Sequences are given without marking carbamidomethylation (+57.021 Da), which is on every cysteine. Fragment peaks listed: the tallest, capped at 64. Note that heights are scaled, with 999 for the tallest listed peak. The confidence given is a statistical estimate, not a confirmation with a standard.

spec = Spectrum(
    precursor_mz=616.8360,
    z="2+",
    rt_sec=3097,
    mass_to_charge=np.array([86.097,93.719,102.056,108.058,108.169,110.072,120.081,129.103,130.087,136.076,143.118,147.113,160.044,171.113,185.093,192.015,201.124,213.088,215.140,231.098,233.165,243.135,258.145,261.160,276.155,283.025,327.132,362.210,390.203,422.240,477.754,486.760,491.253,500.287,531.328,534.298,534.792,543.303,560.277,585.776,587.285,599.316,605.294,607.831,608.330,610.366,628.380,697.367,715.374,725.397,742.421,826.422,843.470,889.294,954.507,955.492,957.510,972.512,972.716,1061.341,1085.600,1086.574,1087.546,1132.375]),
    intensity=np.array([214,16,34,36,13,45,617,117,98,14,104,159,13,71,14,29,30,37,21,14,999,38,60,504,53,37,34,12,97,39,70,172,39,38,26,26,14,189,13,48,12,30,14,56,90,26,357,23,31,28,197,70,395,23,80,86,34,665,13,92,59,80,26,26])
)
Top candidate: FLETNPRVEK (very high, 99%)
PTMs: none
Precursor error: +1.1 ppm
Matched intensity: 86%
Order not fixed by the main ion series: R7-V8
Annotation: 147.113 -> y1 +K | 276.155 -> y2 +E | 531.328 -> y4 +RV | 628.380 -> y5 +P | 742.421 -> y6 +N | 843.470 -> y7 +T | 422.240 -> y7++ | 972.512 -> y8 +E | 486.760 -> y8++ | 1085.600 -> y9 +L | 543.303 -> y9++ | 261.160 -> b2 +FL | 390.203 -> b3 +E | 491.253 -> b4 +T | 605.294 -> b5 +N | 957.510 -> b8 +PRV | 129.103 -> y1-H2O | 130.087 -> y1-NH3 | 258.145 -> y2-H2O | 610.366 -> y5-H2O | 725.397 -> y6-NH3 | 954.507 -> y8-H2O | 955.492 -> y8-NH3 | 477.754 -> y8-H2O++ | 534.298 -> y9-H2O++ | 534.792 -> y9-NH3++ | 587.285 -> b5-H2O | 233.165 -> a2 | 362.210 -> a3 | 607.831 -> parent-H2O++ | 608.330 -> parent-NH3++ | 213.088 -> int(ET-H2O) | 215.140 -> int(LE-CO) | 231.098 -> int(ET) | 243.135 -> int(LE) | 86.097 -> imm. L/I | 102.056 -> imm. E | 120.081 -> imm. F

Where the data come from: Biological source: Mus musculus. Proteins extracted in 4% SDS, acetone precipitated, reduced/alkylated, LysC/trypsin digested, SDB-RPS StageTip desalted; Easy nLC 1000 with 50 cm C18 column, 240 min gradient, Q Exactive Plus DDA top10 HCD; MaxQuant LFQ. Recorded for this sample: material: primary hepatocytes; genotype: liver-specific Cluh knockout. The peptides come from proteins digested with trypsin. Precursors were fragmented using HCD.